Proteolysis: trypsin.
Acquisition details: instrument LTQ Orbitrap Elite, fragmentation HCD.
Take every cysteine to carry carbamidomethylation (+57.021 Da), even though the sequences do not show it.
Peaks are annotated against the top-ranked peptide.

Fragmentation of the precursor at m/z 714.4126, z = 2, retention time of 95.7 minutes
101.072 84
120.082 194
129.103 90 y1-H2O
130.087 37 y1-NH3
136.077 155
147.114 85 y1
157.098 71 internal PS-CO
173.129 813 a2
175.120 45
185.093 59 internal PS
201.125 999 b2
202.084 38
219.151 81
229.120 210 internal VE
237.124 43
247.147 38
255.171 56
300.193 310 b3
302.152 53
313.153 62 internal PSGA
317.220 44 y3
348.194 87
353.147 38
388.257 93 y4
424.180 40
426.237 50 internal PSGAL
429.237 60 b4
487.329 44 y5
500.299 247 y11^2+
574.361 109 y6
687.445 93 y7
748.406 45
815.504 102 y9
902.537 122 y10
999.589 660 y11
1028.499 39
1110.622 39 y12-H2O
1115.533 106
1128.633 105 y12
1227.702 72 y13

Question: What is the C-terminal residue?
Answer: Lysine [K].

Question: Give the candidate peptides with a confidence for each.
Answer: SIVEPSGALSVAGLK
ID confidence: 99%

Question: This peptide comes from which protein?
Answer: Threonine dehydratase (ILV1, Q59P56), residues 332 to 346.

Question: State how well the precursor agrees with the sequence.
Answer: Theoretical m/z 714.4088; mass error +5.3 ppm.

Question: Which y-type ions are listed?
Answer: y1, y3, y4, y5, y6, y7, y9, y10, y11, y12 and y13.